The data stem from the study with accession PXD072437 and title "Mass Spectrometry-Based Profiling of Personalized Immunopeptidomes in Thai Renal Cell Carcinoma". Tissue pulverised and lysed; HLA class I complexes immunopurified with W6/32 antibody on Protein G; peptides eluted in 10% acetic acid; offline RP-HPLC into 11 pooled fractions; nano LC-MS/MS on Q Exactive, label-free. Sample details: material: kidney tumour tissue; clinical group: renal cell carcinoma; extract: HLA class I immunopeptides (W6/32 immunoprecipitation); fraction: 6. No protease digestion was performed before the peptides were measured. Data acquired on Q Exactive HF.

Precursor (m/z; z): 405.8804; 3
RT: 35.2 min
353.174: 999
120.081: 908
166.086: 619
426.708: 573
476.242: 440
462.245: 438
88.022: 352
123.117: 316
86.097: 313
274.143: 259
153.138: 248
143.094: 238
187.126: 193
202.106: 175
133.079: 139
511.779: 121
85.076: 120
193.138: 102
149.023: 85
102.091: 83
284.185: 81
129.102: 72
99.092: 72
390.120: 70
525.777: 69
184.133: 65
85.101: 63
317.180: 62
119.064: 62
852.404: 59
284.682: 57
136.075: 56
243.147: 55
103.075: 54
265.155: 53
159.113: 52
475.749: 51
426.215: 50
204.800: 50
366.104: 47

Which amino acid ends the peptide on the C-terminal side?
F = phenylalanine.

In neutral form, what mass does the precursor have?
Neutral mass = 3 × (m/z − 1.00728) = 1214.619 Da.

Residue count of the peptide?
The peptide has 9 residues.

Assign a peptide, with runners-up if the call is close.
RRYNDFVVF
Probability: 95%
Close rivals: none in contention

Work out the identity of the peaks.
immonium F 120.081
immonium Y 136.075
y1 166.086
y2 265.155
b5++ 353.174
b6++ 426.708
b7++ 476.242
b8++ 525.777
b6 852.404

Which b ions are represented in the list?
b5, b6, b7 and b8.